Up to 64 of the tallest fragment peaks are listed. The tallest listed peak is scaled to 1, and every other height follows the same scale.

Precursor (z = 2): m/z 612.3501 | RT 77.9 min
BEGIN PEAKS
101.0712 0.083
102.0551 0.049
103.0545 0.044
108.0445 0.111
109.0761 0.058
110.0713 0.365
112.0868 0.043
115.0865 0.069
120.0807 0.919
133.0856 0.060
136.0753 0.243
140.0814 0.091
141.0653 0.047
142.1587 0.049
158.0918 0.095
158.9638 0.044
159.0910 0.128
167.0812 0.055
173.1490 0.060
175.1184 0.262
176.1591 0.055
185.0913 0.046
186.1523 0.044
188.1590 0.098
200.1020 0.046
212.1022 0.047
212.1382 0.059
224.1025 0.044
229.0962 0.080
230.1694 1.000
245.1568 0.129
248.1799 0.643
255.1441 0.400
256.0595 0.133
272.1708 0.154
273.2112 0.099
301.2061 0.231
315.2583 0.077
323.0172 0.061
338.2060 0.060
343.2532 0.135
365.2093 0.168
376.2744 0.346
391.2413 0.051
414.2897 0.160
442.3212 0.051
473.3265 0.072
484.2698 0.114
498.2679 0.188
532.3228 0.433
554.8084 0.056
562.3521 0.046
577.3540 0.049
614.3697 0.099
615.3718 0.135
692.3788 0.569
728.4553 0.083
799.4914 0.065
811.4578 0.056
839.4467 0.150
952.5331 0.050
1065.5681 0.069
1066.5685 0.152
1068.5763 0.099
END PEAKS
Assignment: (+229.16)-ALYDFLPR
Reliability: near certain, 99%
Could also be: none
Molecular formula: C56[13C]4H91N12[15N]O14; Explained intensity: 50%; Bond coverage: 7 of 7; From protein: Tyrosine-protein kinase TXK (Txk, P42682); Measured neutral mass: 1222.686 Da
Explained peaks: immonium R-NH3 at 112.0868; immonium F at 120.0807; immonium Y at 136.0753; y1-NH3 at 158.0918; y1 at 175.1184; cleaved tag at 230.1694; y2-NH3 at 255.1441; y2 at 272.1708; a1 at 273.2112; b1 at 301.2061; b2 at 414.2897; y4 at 532.3228; b3 at 577.3540; b4 at 692.3788; a5 at 811.4578; b5 at 839.4467; b6 at 952.5331

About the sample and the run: The sample derives from Mus musculus. The sample: material: CD4+ T cell blasts; extract: streptavidin affinity purification; mixed: p110δ-AviTag vs control pull-down, unstimulated vs TCR-stimulated. Peptides were produced with trypsin as the protease. Spectra were acquired by HCD fragmentation; the instrument was Q Exactive Plus.